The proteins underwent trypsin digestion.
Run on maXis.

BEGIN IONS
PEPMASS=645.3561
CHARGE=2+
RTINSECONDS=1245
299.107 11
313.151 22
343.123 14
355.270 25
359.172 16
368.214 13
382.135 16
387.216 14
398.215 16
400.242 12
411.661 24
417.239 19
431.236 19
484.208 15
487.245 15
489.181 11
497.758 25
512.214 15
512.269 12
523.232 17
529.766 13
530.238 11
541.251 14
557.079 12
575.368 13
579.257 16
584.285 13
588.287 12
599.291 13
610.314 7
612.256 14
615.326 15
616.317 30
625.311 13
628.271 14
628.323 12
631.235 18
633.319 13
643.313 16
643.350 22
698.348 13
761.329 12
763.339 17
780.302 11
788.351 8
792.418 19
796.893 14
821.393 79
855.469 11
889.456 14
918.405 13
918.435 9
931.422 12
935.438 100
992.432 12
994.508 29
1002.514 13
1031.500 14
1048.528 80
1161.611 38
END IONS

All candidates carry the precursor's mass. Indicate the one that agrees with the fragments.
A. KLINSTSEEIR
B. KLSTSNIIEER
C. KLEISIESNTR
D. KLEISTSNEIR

Candidate A. Matches (b and y ions) = 8 for A, 3 for B, 2 for C and 4 for D.

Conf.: 99%
Fragment annotation: 935.438 (y(8)), 1048.528 (y(9)), 821.393 (y(7)), 1161.611 (y(10)), 355.270 (b(3)), 417.239 (y(3)), 359.172 (y(6)-NH3++), 1031.500 (y(9)-NH3), 633.319 (y(5)), 1002.514 (b(9)), 918.405 (y(8)-NH3), 855.469 (b(8)-H2O)